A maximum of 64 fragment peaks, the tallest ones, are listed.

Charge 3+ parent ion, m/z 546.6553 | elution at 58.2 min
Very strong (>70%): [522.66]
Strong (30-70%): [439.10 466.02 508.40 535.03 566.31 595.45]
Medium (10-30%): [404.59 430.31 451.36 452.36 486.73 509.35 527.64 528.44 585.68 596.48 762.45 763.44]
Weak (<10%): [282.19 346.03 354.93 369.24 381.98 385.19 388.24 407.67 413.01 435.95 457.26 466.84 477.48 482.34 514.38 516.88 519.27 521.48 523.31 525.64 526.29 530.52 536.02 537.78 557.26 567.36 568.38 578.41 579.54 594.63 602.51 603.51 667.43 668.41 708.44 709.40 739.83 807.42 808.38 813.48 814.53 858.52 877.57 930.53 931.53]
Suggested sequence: [TMTpro]-SPIC[Carbamidomethyl]PALSGK[TMTpro] [0.99]
Modified residues: a TMTpro tag on the N-terminus, carbamidomethylation on C4 and a TMTpro tag on K10 | Molecular formula: C60[13C]14H126N14[15N]4O20S | Cleavages seen: 6 of 9 | Protein: NAD-dependent protein deacylase sirtuin-5, mitochondrial (SIRT5, Q9NXA8) | Taxon: Homo sapiens | Precursor neutral mass: 1636.944 Da | Stretches of unproven order: S1-I3, P5-A6
Fragment assignments: b7++ (522.66) | b8++ (566.31) | y2 (508.40) | y3 (595.45) | b6++ (466.02) | y6++ (439.10) | y1 (451.36) | b4 (762.45) | y3 13C (596.48) | y2 13C (509.35) | b3 (602.51) | b9++ (594.63) | y4 (708.44) | y4 13C (709.40) | y3-NH3 (578.41) | b6 (930.53) | b3 13C (603.51)

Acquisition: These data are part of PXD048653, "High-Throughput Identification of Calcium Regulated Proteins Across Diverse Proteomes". Sampled organism(s): Homo sapiens. Sample details: strain: HEK293T; material: cell lysate, soluble fraction after heating; treatment: thermal gradient 42-62 °C (PISA); fraction: 2. The enzyme used for digestion was trypsin. Precursors were fragmented using CID; instrument: Orbitrap Eclipse. Fragment m/z values are accurate only to about 0.5.